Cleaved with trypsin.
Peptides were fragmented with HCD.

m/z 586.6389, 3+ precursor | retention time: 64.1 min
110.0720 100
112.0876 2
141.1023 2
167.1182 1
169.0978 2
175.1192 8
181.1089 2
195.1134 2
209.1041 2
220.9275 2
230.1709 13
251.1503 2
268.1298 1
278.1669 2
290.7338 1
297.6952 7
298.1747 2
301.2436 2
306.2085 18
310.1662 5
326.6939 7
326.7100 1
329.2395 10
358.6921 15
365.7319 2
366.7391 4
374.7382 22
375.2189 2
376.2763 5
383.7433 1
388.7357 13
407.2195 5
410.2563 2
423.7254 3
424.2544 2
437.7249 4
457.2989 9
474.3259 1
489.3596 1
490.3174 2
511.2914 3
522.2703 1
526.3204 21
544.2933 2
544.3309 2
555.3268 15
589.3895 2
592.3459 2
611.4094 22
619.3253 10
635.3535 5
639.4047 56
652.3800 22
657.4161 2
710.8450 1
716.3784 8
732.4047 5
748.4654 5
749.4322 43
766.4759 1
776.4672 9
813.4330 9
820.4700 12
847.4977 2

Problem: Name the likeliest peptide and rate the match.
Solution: [+229.1629]-VQS[+79.9663]LHAPPPSM[+15.9949]IR (99%)

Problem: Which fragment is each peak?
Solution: 110.07 [imm(H)], 112.09 [imm(R-NH3)], 141.10 [int. AP-CO], 167.12 [int. PP-CO], 169.10 [int. AP], 175.12 [y1], 181.11 [int. HA-CO], 195.11 [int. PP], 209.10 [int. HA], 230.17 [intact tag], 251.15 [int. LH], 278.17 [y5-CH4SO++], 301.24 [a1], 310.17 [y5++], 326.69 [y6-CH4SO++], 329.24 [b1], 358.69 [y6++], 375.22 [y7-CH4SO++], 388.74 [b5-H3PO4++], 407.22 [y7++], 424.25 [b6-H3PO4++], 437.72 [b5++], 457.30 [b2], 522.27 [y4], 526.32 [b3-H3PO4], 555.33 [y5-CH4SO], 619.33 [y5], 639.40 [b4-H3PO4], 652.38 [y6-CH4SO], 716.38 [y6], 749.43 [y7-CH4SO], 776.47 [b5-H3PO4], 813.43 [y7], 820.47 [y8-CH4SO], 847.50 [b6-H3PO4]

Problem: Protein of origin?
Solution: Rho GTPase-activating protein 32 (Arhgap32, Q811P8), residues 1586 to 1598.

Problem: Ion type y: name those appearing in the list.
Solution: y1, y4, y5, y6 and y7.

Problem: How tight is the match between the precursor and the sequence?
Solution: Error +2.9 ppm vs. calculated m/z 586.6372.

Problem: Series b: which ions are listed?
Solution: b1, b2 and b5.